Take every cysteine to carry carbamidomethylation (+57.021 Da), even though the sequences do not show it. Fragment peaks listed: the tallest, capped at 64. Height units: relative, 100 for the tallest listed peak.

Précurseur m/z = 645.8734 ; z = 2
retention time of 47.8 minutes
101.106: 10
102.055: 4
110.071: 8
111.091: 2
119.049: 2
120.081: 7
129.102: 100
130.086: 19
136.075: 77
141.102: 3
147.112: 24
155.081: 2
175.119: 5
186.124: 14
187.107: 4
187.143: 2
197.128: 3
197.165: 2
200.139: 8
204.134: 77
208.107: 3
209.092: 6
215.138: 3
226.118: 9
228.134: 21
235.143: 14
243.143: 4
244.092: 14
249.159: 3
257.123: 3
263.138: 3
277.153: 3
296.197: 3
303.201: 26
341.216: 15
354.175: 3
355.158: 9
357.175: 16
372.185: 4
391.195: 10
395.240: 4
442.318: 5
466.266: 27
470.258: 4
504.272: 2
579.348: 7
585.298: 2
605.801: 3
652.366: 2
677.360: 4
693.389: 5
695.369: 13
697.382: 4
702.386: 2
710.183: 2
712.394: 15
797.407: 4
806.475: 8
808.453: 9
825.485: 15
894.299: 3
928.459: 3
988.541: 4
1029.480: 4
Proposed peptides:
#1 KNELLNIYVGK (secure)
Modifications: none; Molecular formula: C59H99N15O17; Precursor error: -1.6 ppm; Order not shown by the fragments: K1-N2
Matched peaks: a1 101.106, Imm-E 102.055, y1-H2O 129.102, y1-NH3 130.086, Imm-Y 136.075, y1 147.112, y2-H2O 186.124, y2-NH3 187.107, internal LN-CO 200.139, y2 204.134, b2-NH3 226.118, internal LN 228.134, internal YV-CO 235.143, b2 243.143, internal NE 244.092, internal IY-CO 249.159, internal YV 263.138, internal IY 277.153, y3 303.201, internal LLN 341.216, b3-H2O 354.175, b3-NH3 355.158, internal NEL 357.175, b3 372.185, internal NIY 391.195, y4 466.266, internal NELL 470.258, y5 579.348, y6 693.389, b6-NH3 695.369, b6 712.394, y7 806.475, b7-NH3 808.453, b7 825.485, b8 988.541

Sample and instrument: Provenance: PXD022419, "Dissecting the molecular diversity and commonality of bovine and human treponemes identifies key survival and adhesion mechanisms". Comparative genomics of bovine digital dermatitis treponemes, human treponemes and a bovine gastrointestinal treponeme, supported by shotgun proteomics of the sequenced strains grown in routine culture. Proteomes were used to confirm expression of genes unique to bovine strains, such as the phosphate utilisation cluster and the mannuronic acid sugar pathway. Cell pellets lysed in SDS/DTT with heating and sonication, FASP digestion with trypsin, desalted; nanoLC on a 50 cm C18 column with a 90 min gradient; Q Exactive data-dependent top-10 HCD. Sample conditions: material: cell pellet. The proteins had been digested by trypsin. MS/MS acquired on Q Exactive.